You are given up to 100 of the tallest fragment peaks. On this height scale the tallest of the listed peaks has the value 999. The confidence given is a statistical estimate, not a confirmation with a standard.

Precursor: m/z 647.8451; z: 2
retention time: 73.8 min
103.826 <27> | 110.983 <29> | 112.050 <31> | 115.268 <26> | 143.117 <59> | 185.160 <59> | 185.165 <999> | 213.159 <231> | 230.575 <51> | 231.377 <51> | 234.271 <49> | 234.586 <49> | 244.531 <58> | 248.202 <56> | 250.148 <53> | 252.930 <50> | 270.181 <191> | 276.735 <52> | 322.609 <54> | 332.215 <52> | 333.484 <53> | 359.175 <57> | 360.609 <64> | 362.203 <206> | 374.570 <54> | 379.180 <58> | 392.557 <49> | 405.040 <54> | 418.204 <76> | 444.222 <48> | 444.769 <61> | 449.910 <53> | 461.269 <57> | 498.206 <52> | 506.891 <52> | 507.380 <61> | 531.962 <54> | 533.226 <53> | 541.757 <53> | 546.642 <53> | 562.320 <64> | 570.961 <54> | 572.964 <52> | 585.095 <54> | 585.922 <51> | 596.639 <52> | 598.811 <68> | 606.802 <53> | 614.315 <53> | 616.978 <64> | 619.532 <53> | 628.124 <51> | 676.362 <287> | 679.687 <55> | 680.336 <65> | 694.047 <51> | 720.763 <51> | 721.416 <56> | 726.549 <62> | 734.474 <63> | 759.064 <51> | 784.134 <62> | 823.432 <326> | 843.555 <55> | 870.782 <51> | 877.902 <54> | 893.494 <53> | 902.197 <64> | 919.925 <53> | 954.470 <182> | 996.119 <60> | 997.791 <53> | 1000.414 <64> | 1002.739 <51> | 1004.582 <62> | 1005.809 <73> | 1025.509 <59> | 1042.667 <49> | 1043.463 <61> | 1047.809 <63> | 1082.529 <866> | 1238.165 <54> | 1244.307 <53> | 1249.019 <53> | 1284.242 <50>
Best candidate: VIGAMFNTVSQK
How sure: firm, 99%
Precursor error: +0.4 ppm
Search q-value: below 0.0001
Protein match: UDP-glucose 6-dehydrogenase (CHLRE_06g278185v5, A8J914)
Protein's organism: Chlamydomonas reinhardtii
Observed mass: 1293.676 Da
Residues whose order the peaks leave open: V1-I2, S10-K12
Explained peaks:
a2: 185.165
y10: 1082.529
y7: 823.432
y6: 676.362
b2: 213.159
y3: 362.203
b3: 270.181
y8: 954.470
y5: 562.320
y9: 1025.509
y4: 461.269

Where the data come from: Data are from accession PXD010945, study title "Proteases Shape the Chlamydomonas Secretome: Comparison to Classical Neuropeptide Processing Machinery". The biological source of the sample is Chlamydomonas reinhardtii. Proteolytic enzyme: trypsin. The mass spectrometer was Orbitrap Fusion.